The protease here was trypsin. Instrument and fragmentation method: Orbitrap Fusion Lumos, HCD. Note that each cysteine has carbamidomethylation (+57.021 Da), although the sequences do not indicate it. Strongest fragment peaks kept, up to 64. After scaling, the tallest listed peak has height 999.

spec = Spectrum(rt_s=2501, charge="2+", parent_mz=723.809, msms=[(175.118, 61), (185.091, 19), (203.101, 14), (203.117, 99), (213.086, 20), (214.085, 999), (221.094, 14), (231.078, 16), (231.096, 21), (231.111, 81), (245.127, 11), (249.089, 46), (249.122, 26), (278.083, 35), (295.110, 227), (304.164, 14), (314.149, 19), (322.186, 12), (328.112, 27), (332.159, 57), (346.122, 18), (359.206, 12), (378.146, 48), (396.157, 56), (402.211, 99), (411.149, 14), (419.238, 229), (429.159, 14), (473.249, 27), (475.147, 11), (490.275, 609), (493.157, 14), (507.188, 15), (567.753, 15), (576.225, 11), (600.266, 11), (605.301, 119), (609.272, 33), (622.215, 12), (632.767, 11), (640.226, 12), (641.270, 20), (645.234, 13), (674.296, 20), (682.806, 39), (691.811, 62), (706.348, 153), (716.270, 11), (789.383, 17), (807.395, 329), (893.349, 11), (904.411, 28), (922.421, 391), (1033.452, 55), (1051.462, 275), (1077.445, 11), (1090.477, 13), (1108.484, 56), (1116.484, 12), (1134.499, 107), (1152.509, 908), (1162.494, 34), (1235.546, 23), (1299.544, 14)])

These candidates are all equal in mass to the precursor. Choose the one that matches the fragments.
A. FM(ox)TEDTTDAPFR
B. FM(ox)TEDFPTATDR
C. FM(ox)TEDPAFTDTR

A

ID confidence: 99%
Assigned peaks: 175.118 y1 | 185.091 internal-TT-18 | 203.101 internal-TT | 213.086 internal-TE-18 | 221.094 internal-M(ox)T-28 | 231.078 internal-M(ox)T-18 | 231.096 internal-TE | 231.111 b2-64 | 245.127 internal-PF | 249.089 internal-M(ox)T | 295.110 b2 | 322.186 y2 | 328.112 internal-TED-18 | 332.159 b3-64 | 346.122 internal-TED | 378.146 b3-18 | 396.157 b3 | 402.211 y3-17 | 419.238 y3 | 473.249 y4-17 | 490.275 y4 | 493.157 internal-M(ox)TED | 507.188 b4-18 | 567.753 y10-18^2 | 576.225 b5-64 | 605.301 y5 | 622.215 b5-18 | 640.226 b5 | 641.270 y11-18^2 | 691.811 p-64^2 | 706.348 y6 | 789.383 y7-18 | 807.395 y7 | 893.349 b8-64 | 904.411 y8-18 | 922.421 y8 | 1033.452 y9-18 | 1051.462 y9 | 1134.499 y10-18 | 1152.509 y10 | 1235.546 y11-64 | 1299.544 y11